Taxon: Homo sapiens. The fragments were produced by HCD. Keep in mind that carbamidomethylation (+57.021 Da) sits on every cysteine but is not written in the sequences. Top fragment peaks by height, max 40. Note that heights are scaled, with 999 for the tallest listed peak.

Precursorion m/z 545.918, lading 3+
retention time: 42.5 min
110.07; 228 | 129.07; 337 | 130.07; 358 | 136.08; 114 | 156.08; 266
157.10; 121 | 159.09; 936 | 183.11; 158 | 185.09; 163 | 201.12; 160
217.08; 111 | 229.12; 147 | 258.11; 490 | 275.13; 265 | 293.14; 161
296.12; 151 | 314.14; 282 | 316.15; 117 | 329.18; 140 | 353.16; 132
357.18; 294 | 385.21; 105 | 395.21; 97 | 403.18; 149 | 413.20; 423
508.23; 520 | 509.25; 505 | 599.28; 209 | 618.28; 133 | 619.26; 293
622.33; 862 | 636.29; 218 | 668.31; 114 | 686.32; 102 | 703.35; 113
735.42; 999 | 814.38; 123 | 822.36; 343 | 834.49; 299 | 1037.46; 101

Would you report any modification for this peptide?
No modification to report.

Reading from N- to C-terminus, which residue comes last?
It is histidine (H).

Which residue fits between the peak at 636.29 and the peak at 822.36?
Observed difference: 186.07. Matching residue: tryptophan (W). Residue mass: 186.08.

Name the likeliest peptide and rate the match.
PSEVWSQWQSQHH - firm, 99%

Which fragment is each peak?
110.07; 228 immonium H | 129.07; 337 n/a | 130.07; 358 n/a | 136.08; 114 n/a | 156.08; 266 y1
157.10; 121 a2 | 159.09; 936 immonium W | 183.11; 158 n/a | 185.09; 163 b2 | 201.12; 160 internal-EV-CO
217.08; 111 internal-SE | 229.12; 147 internal-EV | 258.11; 490 n/a | 275.13; 265 y2-H2O | 293.14; 161 y2
296.12; 151 b3-H2O | 314.14; 282 b3 | 316.15; 117 internal-SEV | 329.18; 140 n/a | 353.16; 132 internal-SQH
357.18; 294 n/a | 385.21; 105 a4 | 395.21; 97 n/a | 403.18; 149 y6-NH3++ | 413.20; 423 b4
508.23; 520 y4 | 509.25; 505 n/a | 599.28; 209 b5 | 618.28; 133 y5-H2O | 619.26; 293 y5-NH3
622.33; 862 n/a | 636.29; 218 y5 | 668.31; 114 b6-H2O | 686.32; 102 b6 | 703.35; 113 n/a
735.42; 999 n/a | 814.38; 123 b7 | 822.36; 343 y6 | 834.49; 299 n/a | 1037.46; 101 y8

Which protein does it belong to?
Aryl hydrocarbon receptor nuclear translocator 2 (ARNT2, Q9HBZ2), residues 653 to 665.

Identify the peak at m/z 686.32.
m/z 686.32 = b6; the first 6 residues (PSEVWS), charge 1+.

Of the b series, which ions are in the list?
b2, b3, b4, b5, b6 and b7.